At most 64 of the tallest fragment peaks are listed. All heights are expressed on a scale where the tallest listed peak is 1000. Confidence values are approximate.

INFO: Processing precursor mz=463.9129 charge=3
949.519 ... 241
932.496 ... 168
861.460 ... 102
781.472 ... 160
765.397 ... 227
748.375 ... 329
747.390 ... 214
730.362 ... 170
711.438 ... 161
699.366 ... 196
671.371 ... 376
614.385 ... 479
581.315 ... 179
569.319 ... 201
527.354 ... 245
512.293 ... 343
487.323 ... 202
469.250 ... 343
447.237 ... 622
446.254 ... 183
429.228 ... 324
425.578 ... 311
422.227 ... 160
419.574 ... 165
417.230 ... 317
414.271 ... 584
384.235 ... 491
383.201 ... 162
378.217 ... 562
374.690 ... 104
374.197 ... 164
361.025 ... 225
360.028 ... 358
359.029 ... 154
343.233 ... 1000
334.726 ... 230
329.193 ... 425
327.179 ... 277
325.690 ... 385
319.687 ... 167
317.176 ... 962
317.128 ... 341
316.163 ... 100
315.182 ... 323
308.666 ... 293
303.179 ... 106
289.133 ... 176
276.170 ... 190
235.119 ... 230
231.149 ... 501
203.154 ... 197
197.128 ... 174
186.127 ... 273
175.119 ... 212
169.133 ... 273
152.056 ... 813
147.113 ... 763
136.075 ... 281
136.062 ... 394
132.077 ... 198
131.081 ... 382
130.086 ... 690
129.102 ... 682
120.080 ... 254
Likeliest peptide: RLNQS[Phospho]PSLAPVK - 0.99
Formula: C57H101N18O20P
Calculated mass: 1388.7177 Da
Bonds covered: 8 of 11
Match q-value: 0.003
Organism: Homo sapiens
Neutral mass: 1388.717 Da
Specificity: one end was not made by the enzyme
Fragment matches:
| m/z | ion |
|---|---|
| 129.102 | y1-H2O |
| 130.086 | y1-NH3 |
| 147.113 | y1 |
| 343.233 | y3 |
| 383.201 | b7-H3PO4++ |
| 384.235 | b3 |
| 414.271 | y4 |
| 512.293 | b4 |
| 527.354 | y5 |
| 581.315 | b5-H3PO4 |
| 614.385 | y6 |
| 711.438 | y7 |
| 765.397 | b7-H3PO4 |
| 949.519 | b9-H3PO4 |

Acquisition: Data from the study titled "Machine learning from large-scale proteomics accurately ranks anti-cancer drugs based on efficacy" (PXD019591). Organism of origin: Homo sapiens. Recorded for this sample: material: cancer cell line. Digestion: trypsin. Fragmentation: HCD; instrument: Q Exactive Plus.